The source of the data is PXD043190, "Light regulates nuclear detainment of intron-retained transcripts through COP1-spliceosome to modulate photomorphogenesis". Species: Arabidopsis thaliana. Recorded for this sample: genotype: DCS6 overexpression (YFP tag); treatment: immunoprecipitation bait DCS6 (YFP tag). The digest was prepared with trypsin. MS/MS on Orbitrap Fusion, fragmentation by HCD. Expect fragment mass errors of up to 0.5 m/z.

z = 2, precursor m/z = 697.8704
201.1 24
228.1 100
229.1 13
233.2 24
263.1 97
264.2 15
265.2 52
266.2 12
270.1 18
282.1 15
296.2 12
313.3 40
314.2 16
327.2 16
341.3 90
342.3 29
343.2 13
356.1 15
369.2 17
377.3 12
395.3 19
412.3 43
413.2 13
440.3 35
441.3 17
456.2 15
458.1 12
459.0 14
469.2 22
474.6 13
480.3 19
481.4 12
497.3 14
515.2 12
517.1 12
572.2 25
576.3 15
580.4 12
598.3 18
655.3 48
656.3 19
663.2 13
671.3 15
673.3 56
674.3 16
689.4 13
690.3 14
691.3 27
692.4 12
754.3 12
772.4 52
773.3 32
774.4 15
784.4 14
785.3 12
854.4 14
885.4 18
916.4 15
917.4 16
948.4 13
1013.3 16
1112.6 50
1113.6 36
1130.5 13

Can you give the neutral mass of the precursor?
1393.726 Da [(m/z − 1.00728) × 2].

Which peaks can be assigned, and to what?
y2 265.2
b3 228.1
b4 341.3
b5 440.3
b6 497.3
b7 598.3
b8 655.3
b11 916.4
b13 1130.5
b7-18 580.4
b9-18 784.4
b13-18 1112.6
a4 313.3
b8 13C 656.3
b13-18 13C 1113.6

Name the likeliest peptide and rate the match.
AGVLVGTGM(ox)GGLTVF (99%)

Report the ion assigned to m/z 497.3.
For m/z 497.3, the assignment is b6: the first 6 residues (AGVLVG), charge 1+.

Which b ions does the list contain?
b3, b4, b5, b6, b7, b8, b11 and b13.

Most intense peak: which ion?
m/z 228.1: b3, the first 3 residues (AGV), charge 1+.

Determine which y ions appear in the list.
y2.